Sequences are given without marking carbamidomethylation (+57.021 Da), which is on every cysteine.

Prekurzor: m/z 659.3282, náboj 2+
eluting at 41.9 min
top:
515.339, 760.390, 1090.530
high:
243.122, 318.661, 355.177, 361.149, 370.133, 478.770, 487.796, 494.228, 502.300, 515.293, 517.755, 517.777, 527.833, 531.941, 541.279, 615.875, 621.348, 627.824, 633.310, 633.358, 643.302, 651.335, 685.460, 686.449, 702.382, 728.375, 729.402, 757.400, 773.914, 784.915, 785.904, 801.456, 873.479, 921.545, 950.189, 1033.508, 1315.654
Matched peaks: 502.300 (y_4), 760.390 (y_6), 873.479 (y_7), 1033.508 (y_8), 1090.530 (y_9)
Best candidate: NLGCLEEDIVR (0.99)
Modified residues: only the fixed ones
Formula: C54H92N16O20S
Theoretical neutral mass: 1316.6395 Da
Mass error: +1.8 ppm
Bond coverage: 5 of 10
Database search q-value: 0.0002

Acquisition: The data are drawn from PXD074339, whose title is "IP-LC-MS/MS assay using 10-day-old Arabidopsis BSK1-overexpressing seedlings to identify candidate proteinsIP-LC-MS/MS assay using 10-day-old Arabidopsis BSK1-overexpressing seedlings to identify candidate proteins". This sample is of Arabidopsis thaliana origin. The sample: material: seedlings; time: 10 days; extract: anti-GFP immunoprecipitation. The proteins were cleaved with trypsin. MS instrument: timsTOF Pro | fragmentation: CID.